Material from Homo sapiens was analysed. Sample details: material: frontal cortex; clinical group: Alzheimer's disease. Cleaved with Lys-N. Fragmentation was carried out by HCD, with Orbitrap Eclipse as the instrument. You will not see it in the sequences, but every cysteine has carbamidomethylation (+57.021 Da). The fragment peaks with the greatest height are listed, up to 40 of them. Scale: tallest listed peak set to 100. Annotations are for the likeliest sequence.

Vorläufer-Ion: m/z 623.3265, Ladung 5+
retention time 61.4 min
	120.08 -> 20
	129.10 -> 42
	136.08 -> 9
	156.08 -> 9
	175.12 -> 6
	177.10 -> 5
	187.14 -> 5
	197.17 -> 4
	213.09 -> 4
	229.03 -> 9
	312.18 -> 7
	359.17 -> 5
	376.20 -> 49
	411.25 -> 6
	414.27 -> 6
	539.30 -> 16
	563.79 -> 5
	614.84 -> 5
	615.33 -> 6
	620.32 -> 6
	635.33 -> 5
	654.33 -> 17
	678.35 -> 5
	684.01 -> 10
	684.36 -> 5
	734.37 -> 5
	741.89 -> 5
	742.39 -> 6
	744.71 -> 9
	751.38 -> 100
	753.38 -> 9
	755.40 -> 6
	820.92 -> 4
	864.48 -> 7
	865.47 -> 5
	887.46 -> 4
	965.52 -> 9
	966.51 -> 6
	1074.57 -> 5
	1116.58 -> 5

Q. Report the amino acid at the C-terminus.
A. Residue: arginine (R).

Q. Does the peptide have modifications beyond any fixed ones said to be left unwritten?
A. Yes, the peptide has deamidation on N23.

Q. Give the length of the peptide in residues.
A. 27 residues long.

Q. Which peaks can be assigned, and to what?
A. 120.08 F immonium, 136.08 Y immonium, 175.12 y1, 213.09 internal PN(deam), 312.18 y2, 376.20 y6 2+, 411.25 y3, 414.27 b4, 539.30 y4, 563.79 b10 2+, 620.32 b11 2+, 654.33 y5, 734.37 y6-NH3, 741.89 b13 2+, 742.39 b13 2+ 13C, 751.38 y6, 755.40 b7, 864.48 y7, 865.47 b8-H2O, 887.46 b15 2+, 965.52 y8, 1116.58 b20-NH3 2+

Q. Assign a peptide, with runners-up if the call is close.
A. KLATPEDKQDIDKQYVGFATLPN(deam)QVHR
How sure: 0.95
Lower-ranked matches: none

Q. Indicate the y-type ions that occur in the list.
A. y1, y2, y3, y4, y5, y6, y7 and y8.